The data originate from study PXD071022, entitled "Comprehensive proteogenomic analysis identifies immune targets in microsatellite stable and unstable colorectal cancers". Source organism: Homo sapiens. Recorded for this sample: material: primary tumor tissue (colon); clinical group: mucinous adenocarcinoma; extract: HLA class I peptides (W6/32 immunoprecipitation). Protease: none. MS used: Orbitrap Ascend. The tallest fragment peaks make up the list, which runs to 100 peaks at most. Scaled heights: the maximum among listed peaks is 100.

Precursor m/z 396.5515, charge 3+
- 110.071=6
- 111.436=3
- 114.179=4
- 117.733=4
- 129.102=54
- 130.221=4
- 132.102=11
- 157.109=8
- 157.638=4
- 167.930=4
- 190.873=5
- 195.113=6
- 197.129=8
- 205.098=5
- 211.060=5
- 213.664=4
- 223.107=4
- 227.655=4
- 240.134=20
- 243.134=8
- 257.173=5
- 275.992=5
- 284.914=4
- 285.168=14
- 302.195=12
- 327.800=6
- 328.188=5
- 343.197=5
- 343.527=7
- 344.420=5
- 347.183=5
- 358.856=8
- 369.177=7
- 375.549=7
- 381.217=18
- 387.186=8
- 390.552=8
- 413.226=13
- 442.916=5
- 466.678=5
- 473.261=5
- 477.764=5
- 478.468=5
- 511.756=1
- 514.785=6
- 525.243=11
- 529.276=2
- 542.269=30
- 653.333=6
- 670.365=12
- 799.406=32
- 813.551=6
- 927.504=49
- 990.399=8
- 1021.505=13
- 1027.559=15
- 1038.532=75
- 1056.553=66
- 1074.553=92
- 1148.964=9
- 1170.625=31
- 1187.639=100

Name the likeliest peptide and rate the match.
RQQEKEKEL, 0.99

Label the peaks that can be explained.
y1 at 132.102; y2-H2O at 243.134; a2 at 257.173; b2 at 285.168; internal EKE-H2O at 369.177; internal EKE at 387.186; prec-H2O(3+) at 390.552; b3 at 413.226; b4-NH3 at 525.243; b4 at 542.269; b5-NH3 at 653.333; b5 at 670.365; b6 at 799.406; b7 at 927.504; b8-H2O at 1038.532; b8 at 1056.553; prec at 1187.639

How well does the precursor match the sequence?
The calculated m/z is 396.5508, so the error is +1.7 ppm.

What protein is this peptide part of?
Protein PRRC2C (PRRC2C, Q9Y520), residues 537 to 545.

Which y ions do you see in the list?
y1.

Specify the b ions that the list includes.
b2, b3, b4, b5, b6, b7 and b8.